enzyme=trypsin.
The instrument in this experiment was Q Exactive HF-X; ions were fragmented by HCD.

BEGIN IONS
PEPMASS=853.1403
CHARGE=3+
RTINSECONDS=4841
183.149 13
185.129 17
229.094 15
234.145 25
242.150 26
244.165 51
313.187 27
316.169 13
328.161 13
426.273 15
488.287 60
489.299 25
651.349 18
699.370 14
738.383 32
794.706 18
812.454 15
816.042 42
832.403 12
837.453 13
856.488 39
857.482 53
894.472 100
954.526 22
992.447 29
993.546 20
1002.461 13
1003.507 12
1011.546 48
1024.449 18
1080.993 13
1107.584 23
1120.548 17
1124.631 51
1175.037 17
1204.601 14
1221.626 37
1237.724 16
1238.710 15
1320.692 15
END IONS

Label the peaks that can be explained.
185.129 (int AI), 229.094 (int NN), 242.150 (b3), 244.165 (y2), 313.187 (b4), 328.161 (int VNN), 426.273 (b5), 488.287 (y4), 651.349 (y5), 738.383 (y6), 837.453 (y7), 894.472 (y8), 954.526 (b10), 993.546 (y9), 1011.546 (b11), 1107.584 (y10), 1124.631 (b12), 1204.601 (y11-NH3), 1221.626 (y11), 1237.724 (b13), 1320.692 (y12)

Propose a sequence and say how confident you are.
VAAAIADKDVGILVNNVGVSYPFPK (firm, 99%)

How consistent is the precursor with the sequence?
m/z calculated: 853.1390. Resulting error: +1.5 ppm.

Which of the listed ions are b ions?
b3, b4, b5, b10, b11, b12 and b13.

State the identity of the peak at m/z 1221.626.
mz=1221.626; ion=y11; description=the last 11 residues (NNVGVSYPFPK), charge 1+

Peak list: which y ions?
y2, y4, y5, y6, y7, y8, y9, y10, y11 and y12.